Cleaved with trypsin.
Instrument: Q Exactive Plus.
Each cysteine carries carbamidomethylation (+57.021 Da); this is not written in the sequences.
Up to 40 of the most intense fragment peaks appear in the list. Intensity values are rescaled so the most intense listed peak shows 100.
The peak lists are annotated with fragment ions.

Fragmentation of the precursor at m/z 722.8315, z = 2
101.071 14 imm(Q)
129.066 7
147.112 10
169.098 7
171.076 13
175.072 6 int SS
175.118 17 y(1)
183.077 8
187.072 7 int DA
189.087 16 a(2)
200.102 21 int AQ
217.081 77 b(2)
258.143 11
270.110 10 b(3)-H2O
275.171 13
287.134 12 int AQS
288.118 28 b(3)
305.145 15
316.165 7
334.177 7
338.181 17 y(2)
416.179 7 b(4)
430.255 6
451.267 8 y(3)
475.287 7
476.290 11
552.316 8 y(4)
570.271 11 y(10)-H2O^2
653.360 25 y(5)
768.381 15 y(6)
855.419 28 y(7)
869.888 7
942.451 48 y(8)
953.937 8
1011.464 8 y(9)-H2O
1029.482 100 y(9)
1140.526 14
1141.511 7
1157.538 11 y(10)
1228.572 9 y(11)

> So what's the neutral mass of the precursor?
1443.648 Da, where the mass equals 2 times (m/z − 1.00728).

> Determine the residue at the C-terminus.
It is arginine (R).

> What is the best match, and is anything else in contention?
TDAQSSSDTTIYR
Certainty: firm

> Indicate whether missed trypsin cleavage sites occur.
Zero missed sites.

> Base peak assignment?
m/z 1029.482: y(9), the last 9 residues (SSSDTTIYR), charge 1+.

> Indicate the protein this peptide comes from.
Uncharacterized protein (TGGT1_258170, A0A125YG76), residues 366 to 378.